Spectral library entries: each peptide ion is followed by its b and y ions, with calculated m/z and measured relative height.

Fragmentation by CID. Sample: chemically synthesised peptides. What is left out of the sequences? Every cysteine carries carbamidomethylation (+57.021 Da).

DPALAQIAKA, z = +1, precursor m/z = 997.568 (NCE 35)
397.208	4	b(4)
468.245	7	b(5)
530.330	2	y(5)
596.304	15	b(6)
601.367	4	y(6)
709.388	42	b(7)
714.451	5	y(7)
780.425	40	b(8)
785.488	3	y(8)
882.541	100	y(9)
908.520	5	b(9)

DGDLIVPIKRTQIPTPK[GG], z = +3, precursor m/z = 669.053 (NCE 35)
261.156	15	y(1)
288.083	24	b(3)
358.208	81	y(2)
399.229	3	y(6)++
401.167	25	b(4)
459.256	1	y(3)
514.251	31	b(5)
527.804	2	y(8)++
554.330	2	b(10)++
556.309	18	y(4)
604.854	2	b(11)++
613.319	23	b(6)
648.393	5	y(10)++
696.920	26	y(11)++
725.425	36	b(13)++
746.454	100	y(12)++
773.951	7	b(14)++
802.996	59	y(13)++
824.475	98	b(15)++
859.538	17	y(14)++
873.001	14	b(16)++
917.051	8	y(15)++
951.551	1	b(9)

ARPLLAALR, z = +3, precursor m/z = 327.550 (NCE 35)
114.576	2	b(2)++
175.119	5	y(1)
180.124	9	y(3)++
215.642	57	y(4)++
219.645	1	b(4)++
228.146	3	b(2)
272.184	9	y(5)++
276.187	100	b(5)++
288.203	35	y(2)
311.705	83	b(6)++
347.224	27	b(7)++
359.240	58	y(3)
377.253	41	y(7)++
403.766	5	b(8)++
430.277	85	y(4)
438.282	32	b(4)
543.361	2	y(5)
551.366	36	b(5)
622.404	6	b(6)

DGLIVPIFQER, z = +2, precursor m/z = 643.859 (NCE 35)
286.140	18	b(3)
395.216	4	y(6)++
399.224	28	b(4)
432.220	1	y(3)
444.751	2	y(7)++
498.292	43	b(5)
501.293	3	y(8)++
579.289	2	y(4)
708.429	1	b(7)
789.425	100	y(6)
855.497	1	b(8)
888.494	45	y(7)
1001.578	12	y(8)

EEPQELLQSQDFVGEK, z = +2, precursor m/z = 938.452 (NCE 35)
333.177	6	y(3)
356.145	2	b(3)
432.245	3	y(4)
579.314	6	y(5)
613.246	3	b(5)
694.341	7	y(6)
726.330	6	b(6)
760.883	1	y(13)++
809.410	100	y(14)++
822.399	12	y(7)
839.415	12	b(7)
873.931	2	y(15)++
909.431	28	y(8)
967.473	10	b(8)
1037.490	21	y(9)
1054.505	2	b(9)
1150.574	18	y(10)
1182.564	3	b(10)
1263.658	8	y(11)
1297.591	2	b(11)
1392.701	4	y(12)
1444.659	1	b(12)
1543.728	5	b(13)
1729.792	1	b(15)

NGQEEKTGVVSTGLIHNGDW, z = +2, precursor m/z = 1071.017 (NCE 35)
558.215	3	b(5)
615.802	1	b(12)++
628.247	26	y(5)
644.312	2	b(13)++
686.310	2	b(6)
728.365	1	y(14)++
741.331	11	y(6)
787.358	14	b(7)
825.926	13	b(16)++
844.380	12	b(8)
854.416	11	y(7)
882.947	24	b(17)++
911.437	26	y(8)
921.455	6	y(17)++
943.448	10	b(9)
968.972	100	b(19)++
985.484	6	y(18)++
1012.485	13	y(9)
1013.995	16	y(19)++
1042.516	18	b(10)
1099.517	33	y(10)
1129.548	3	b(11)
1198.585	19	y(11)
1230.596	4	b(12)
1287.618	3	b(13)
1297.654	4	y(12)
1354.675	12	y(13)
1400.702	10	b(14)
1455.723	14	y(14)
1513.786	15	b(15)
1583.818	4	y(15)
1650.845	2	b(16)
1841.903	1	y(17)

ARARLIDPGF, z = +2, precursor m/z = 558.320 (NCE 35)
228.146	2	b(2)
284.688	1	b(5)++
320.160	8	y(3)
341.230	2	b(6)++
398.743	100	b(7)++
796.479	10	b(7)

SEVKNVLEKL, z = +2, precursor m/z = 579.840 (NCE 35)
217.082	16	b(2)
260.197	20	y(2)
316.150	5	b(3)
389.239	8	y(3)
422.269	5	y(7)++
444.245	2	b(4)
471.803	100	y(8)++
502.324	10	y(4)
514.293	5	b(9)++
536.324	3	y(9)++
558.288	4	b(5)
601.392	5	y(5)
657.357	14	b(6)
715.435	30	y(6)
770.441	24	b(7)
843.530	20	y(7)
899.483	58	b(8)
942.598	12	y(8)
1027.578	4	b(9)

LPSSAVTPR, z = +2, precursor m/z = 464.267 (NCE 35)
175.119	3	y(1)
211.144	10	b(2)
272.172	6	y(2)
298.176	4	b(3)
359.198	3	y(7)++
373.219	14	y(3)
385.208	3	b(4)
407.725	100	y(8)++
456.245	28	b(5)
472.288	23	y(4)
543.325	12	y(5)
555.314	5	b(6)
630.357	12	y(6)
656.361	2	b(7)
717.389	35	y(7)
753.414	2	b(8)
814.442	8	y(8)

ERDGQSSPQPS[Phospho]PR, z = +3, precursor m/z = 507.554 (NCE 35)
175.119	1	y(1)
268.615	10	y(4)++
272.172	9	y(2)
286.151	1	b(2)
332.644	3	y(5)++
381.171	100	y(6)++
424.687	6	y(7)++
429.191	4	b(8)++
439.170	3	y(3)
458.199	3	b(4)
468.203	2	y(8)++
493.220	29	b(9)++
536.223	28	y(4)
586.258	3	b(5)
618.256	2	y(11)++
625.246	2	b(11)++
664.281	2	y(5)
673.290	5	b(6)
696.307	1	y(12)++
760.322	37	b(7)
761.334	47	y(6)
848.366	1	y(7)
985.433	2	b(9)

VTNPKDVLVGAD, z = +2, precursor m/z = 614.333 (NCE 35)
201.123	5	b(2)
205.082	6	y(2)
262.103	22	y(3)
315.166	7	b(3)
328.174	1	b(6)++
361.172	18	y(4)
408.727	2	y(8)++
412.219	7	b(4)
434.250	5	b(8)++
457.253	5	y(9)++
474.256	9	y(5)
483.785	12	b(9)++
512.295	56	b(10)++
514.275	17	y(10)++
540.314	11	b(5)
547.814	87	b(11)++
564.798	12	y(11)++
573.324	14	y(6)
655.341	8	b(6)
688.351	7	y(7)
754.409	14	b(7)
816.446	3	y(8)
867.493	39	b(8)
913.499	20	y(9)
966.562	100	b(9)
1023.583	18	b(10)
1027.542	10	y(10)

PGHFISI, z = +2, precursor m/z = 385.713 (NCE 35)
132.102	17	y(1)
155.081	2	b(2)
219.134	85	y(2)
220.108	6	b(4)++
276.650	8	b(5)++
292.140	11	b(3)
320.166	52	b(6)++
332.218	10	y(3)
439.209	28	b(4)
479.286	5	y(4)
552.293	100	b(5)
639.325	37	b(6)
673.367	1	y(6)